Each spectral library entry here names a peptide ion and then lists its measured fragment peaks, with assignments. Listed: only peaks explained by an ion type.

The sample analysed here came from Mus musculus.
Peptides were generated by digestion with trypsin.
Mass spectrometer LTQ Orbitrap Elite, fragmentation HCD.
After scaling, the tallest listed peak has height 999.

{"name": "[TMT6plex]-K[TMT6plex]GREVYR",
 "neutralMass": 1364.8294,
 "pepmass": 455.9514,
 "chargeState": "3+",
 "peak_mz": [112.087,136.076,157.108,158.093,175.119,230.170,321.156,338.183,392.267,437.250,449.944,450.276,465.298,506.322,548.280,566.290,762.391],
 "intensity": [224,518,50,187,866,652,147,100,68,195,101,999,73,106,47,141,112],
 "assignment": ["imm R-17","imm Y","y1-18","y1-17","y1","cleaved tag","y2-17","y2","b3-17^2+","y3","prec-18^3+","prec-17^3+","b4^2+","b5-17^2+","y4-18","y4","y6-17"]}
Certainty: 90%

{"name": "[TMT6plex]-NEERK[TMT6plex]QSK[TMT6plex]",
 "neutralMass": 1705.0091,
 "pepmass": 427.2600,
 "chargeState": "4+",
 "peak_mz": [101.071,102.055,112.087,230.171,316.217,344.214,368.915,376.276,379.703,411.928,445.262,454.944,463.309,466.307,473.254,474.816,544.354,549.819,574.348,591.368,602.299,758.396],
 "intensity": [60,152,137,999,66,240,54,275,38,155,165,38,271,64,334,158,61,74,123,184,102,42],
 "assignment": ["imm Q","imm E","imm R-17","cleaved tag","a1","b1","y5^3+","y1","b4^2+","y6^3+","a2","y7^3+","y2","y4-17^2+","b2","y4^2+","y5-17^2+","b5-17^2+","y3-17","y3","b3","b4"]}
Certainty: 99%

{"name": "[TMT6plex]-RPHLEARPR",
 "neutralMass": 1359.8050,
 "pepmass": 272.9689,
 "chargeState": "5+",
 "peak_mz": [102.055,110.071,112.087,158.093,175.119,193.640,230.171,242.168,250.159,254.162,255.146,302.185,305.675,310.695,314.680,339.180,357.189,371.223,411.246,466.300,482.283,483.329,488.279,611.329,628.357],
 "intensity": [180,999,315,68,571,191,825,66,583,77,268,57,313,291,815,123,67,425,164,89,316,142,55,228,67],
 "assignment": ["imm E","imm H","imm R-17","y1-17","y1","b1^2+","cleaved tag","b2^2+","y4^2+","y2-18","y2-17","b3-17^2+","y5-18^2+","b3^2+","y5^2+","int. EAR-18","int. EAR","y6^2+","y3-17","b2-17","y4-17","b2","y8^2+","y5-17","y5"]}
Certainty: 99%

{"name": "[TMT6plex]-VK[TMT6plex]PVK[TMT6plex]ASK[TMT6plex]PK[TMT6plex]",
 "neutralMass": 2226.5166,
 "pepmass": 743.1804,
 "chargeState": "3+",
 "peak_mz": [230.171,301.244,329.239,376.276,473.329,658.503,686.498,771.524,878.107,917.622,950.152,988.658,1542.043],
 "intensity": [999,115,123,91,304,62,167,100,52,47,59,52,63],
 "assignment": ["cleaved tag","a1","b1","y1","y2","a2","b2","y8^2+","b8^2+","y4","y9^2+","y5","y8"]}
Certainty: 99%

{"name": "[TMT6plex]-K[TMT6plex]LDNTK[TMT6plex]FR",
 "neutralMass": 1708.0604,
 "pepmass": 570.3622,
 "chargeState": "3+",
 "peak_mz": [112.088,175.119,230.171,294.218,322.191,408.272,447.773,564.359,564.686,587.435,767.969,815.549,877.520,894.536,1009.572],
 "intensity": [171,601,999,74,87,283,325,111,346,80,325,168,124,151,101],
 "assignment": ["imm R-17","y1","cleaved tag","b1^2+","y2","b3^2+","y5^2+","prec-18^3+","prec-17^3+","b1","b7^2+","b3","y5-17","y5","y6"]}
Certainty: 95%

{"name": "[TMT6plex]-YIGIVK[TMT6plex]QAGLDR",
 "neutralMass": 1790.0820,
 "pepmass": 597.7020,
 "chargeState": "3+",
 "peak_mz": [112.087,136.076,158.093,175.119,230.171,273.121,365.240,393.234,506.318,531.289,558.342,563.345,566.881,630.915,643.388,648.427,659.351,676.430,694.933,699.942,1016.608],
 "intensity": [58,88,63,460,999,76,124,210,69,87,88,160,99,90,60,60,69,105,96,63,60],
 "assignment": ["imm R-17","imm Y","y1-17","y1","cleaved tag","y2-17","a1","b1","b2","y5","y8^2+","b3","b6^2+","b7^2+","y10^2+","a4","y6","b4","b9^2+","y11^2+","y7"]}
Certainty: 99%